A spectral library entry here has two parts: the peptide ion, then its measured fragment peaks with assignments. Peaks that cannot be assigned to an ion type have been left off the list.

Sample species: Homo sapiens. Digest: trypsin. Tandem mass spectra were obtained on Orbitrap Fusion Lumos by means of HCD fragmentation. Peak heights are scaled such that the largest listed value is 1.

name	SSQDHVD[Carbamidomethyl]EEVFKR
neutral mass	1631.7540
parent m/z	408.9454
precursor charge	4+
| Peak m/z | Intensity | assignment |
| --- | --- | --- |
| 110.071 | 0.44 | imm(H) |
| 120.081 | 0.39 | imm(F) |
| 147.076 | 0.41 | a2 |
| 158.092 | 0.08 | y1-17 |
| 175.071 | 0.23 | b2 |
| 175.119 | 0.66 | y1 |
| 216.097 | 0.10 | int. SQ |
| 225.645 | 0.13 | y3^2 |
| 253.093 | 0.14 | int. DH |
| 275.180 | 0.16 | y4^2 |
| 303.214 | 0.31 | y2 |
| 404.444 | 0.15 | precursor-18^4 |
| 404.694 | 0.20 | precursor-17^4 |
| 405.876 | 0.09 | y9^3 |
| 444.218 | 0.25 | y10^3 |
| 450.283 | 1.00 | y3 |
| 468.184 | 0.09 | int. SQDH |
| 486.905 | 0.15 | y11^3 |
| 515.915 | 0.87 | y12^3 |
| 539.778 | 0.08 | y8^2 |
| 549.351 | 0.48 | y4 |
| 608.310 | 0.11 | y9^2 |
| 665.824 | 0.22 | y10^2 |
| 678.394 | 0.26 | y5 |
| 721.342 | 0.11 | y11-17^2 |
| 807.437 | 0.14 | y6 |
| 979.484 | 0.25 | y7 |
| 1078.551 | 0.11 | y8 |
//
Probability: 85%
Also possible: SSQDHVDE[Carbamidomethyl]EVFKR (prob. 5%)